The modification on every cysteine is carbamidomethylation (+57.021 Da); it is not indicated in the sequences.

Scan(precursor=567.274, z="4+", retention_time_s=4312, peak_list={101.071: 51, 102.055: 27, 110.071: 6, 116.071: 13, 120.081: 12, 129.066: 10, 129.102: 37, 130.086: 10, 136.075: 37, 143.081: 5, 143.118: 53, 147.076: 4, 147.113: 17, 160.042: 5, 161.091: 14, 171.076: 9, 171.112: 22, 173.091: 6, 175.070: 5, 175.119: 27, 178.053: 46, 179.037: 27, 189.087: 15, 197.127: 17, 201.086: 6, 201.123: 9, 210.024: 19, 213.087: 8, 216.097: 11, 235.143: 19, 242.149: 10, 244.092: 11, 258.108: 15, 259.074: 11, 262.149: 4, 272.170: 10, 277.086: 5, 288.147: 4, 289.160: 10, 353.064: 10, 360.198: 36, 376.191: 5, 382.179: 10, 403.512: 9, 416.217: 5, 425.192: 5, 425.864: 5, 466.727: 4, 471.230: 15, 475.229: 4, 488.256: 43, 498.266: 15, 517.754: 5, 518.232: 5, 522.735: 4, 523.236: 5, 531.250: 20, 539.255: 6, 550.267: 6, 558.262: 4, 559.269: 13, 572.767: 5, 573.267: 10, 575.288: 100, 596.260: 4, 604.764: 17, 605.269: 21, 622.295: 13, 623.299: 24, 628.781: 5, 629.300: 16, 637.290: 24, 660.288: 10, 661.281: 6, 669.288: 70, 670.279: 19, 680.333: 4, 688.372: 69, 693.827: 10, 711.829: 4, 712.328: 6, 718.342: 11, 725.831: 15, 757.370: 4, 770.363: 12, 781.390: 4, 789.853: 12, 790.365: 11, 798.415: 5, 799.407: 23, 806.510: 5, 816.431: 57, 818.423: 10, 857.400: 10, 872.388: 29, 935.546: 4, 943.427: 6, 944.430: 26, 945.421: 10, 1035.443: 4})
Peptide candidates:
- KKM[+15.9949]EGDLNEM[+15.9949]EIQLSQANR (confidence 99%)
Modifications: oxidation on M3 and oxidation on M10
Molecular formula: C91H156N28O35S2
Intensity explained: 50%
Backbone bonds with an ion: 13 of 18
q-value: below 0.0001
Order not shown by the fragments: M3-D6, L7-N8
What each peak is:
mz,ion
175.119,y1
289.160,y2
360.198,y3
488.256,y4
575.288,y5
288.147,y5²⁺
688.372,y6
816.431,y7
781.390,y13²⁺
129.102,b2²⁺
466.727,b8²⁺
531.250,b9²⁺
604.764,b10²⁺
403.512,b10³⁺
669.288,b11²⁺
725.831,b12²⁺
789.853,b13²⁺
471.230,y4-NH3
558.262,y5-NH3
798.415,y7-H2O
799.407,y7-NH3
573.267,b5-NH3
522.735,b9-NH3²⁺
596.260,b10-NH3²⁺
660.288,b11-H2O²⁺
945.421,b16-NH3²⁺
201.123,internal-LS
216.097,internal-SQ
242.149,internal-IQ
244.092,internal-NE
259.074,internal-M[+15.9949]E-H2O
277.086,internal-M[+15.9949]E
101.071,Imm-Q
102.055,Imm-E
523.236,b9-NH3²⁺+i
605.269,b10²⁺+i

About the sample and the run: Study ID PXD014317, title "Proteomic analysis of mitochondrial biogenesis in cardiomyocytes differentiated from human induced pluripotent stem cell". The study's record names Homo sapiens and Mus musculus. The sample: material: heart; time: adult (90 days); extract: mitochondria-enriched protein extract. The enzyme used for digestion was trypsin. Mass spectrometer: Q Exactive.